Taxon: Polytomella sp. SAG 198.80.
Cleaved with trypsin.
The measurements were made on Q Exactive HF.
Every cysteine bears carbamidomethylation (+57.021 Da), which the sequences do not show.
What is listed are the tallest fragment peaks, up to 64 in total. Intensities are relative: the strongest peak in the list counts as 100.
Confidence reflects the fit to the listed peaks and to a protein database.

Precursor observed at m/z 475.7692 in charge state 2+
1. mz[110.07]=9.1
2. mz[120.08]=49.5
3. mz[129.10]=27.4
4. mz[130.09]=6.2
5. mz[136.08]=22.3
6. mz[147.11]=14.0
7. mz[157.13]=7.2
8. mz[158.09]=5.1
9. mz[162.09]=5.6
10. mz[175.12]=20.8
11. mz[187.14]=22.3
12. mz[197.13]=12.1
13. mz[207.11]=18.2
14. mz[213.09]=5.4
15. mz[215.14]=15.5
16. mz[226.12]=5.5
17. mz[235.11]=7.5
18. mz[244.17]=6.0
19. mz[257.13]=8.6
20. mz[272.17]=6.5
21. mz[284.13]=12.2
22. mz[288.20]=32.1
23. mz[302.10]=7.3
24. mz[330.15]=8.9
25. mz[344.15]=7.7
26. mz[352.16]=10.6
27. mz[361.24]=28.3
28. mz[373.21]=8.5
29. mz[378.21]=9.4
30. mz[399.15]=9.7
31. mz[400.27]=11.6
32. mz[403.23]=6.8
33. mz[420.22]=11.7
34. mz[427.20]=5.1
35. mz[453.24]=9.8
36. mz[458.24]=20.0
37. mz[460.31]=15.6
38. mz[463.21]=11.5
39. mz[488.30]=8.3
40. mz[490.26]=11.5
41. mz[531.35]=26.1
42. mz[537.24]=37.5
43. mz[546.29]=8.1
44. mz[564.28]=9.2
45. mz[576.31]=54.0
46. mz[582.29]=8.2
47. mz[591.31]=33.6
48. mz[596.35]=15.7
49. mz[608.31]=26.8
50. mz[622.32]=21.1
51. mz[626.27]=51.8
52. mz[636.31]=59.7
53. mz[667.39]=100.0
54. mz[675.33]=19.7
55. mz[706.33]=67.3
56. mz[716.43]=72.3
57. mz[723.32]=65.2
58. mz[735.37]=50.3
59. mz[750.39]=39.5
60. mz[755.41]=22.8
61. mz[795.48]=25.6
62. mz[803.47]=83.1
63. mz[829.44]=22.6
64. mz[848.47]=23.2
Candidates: {"FSGQAVTIK": 0.99}
Theoretical neutral mass: 949.5233 Da | Mass error: +0.6 ppm | Explained intensity: 25% | Protein match: 4-hydroxy-4-methyl-2-oxoglutarate aldolase (PPAR00522_LOCUS21019, A0A7S0VJ91) | Residues: 45-53
Fragment annotation:
120.08	imm. F
129.10	y(1)-H2O
130.09	y(1)-NH3
147.11	y(1)
207.11	a(2)
235.11	b(2)
257.13	internal GQA
344.15	internal SGQA
361.24	y(3)
460.31	y(4)
531.35	y(5)
716.43	y(7)
803.47	y(8)
Likely also present: GQVHDVVLVGGSTR, charge 3, m/z 475.26; its peaks: y(1) 175.12, y(4) 420.22, b(5) 537.24, y(6) 576.31, b(6) 636.31, b(7) 735.37